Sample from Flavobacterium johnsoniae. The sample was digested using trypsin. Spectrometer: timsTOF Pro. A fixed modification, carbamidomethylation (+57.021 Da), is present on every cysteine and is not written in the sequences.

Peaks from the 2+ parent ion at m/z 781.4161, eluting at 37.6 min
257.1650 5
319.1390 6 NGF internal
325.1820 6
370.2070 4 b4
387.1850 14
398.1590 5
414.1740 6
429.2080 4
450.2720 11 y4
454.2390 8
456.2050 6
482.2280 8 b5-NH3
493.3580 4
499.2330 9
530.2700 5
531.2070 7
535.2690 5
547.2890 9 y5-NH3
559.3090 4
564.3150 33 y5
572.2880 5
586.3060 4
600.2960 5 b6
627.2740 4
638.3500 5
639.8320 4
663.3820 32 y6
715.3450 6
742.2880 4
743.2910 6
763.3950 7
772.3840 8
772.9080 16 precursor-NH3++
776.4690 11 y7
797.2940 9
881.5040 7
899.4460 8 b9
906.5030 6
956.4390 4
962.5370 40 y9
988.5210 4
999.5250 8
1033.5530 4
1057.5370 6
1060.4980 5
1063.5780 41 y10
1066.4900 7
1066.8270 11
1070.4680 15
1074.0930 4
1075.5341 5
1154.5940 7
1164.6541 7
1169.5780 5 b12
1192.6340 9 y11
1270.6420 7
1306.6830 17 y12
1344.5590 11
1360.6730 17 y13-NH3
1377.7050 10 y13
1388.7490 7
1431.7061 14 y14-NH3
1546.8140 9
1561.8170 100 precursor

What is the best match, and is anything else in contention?
IAANETGEIVNGFVK (0.99)

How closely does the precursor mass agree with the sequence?
The m/z should be 781.4147 in theory, so the error is +1.8 ppm.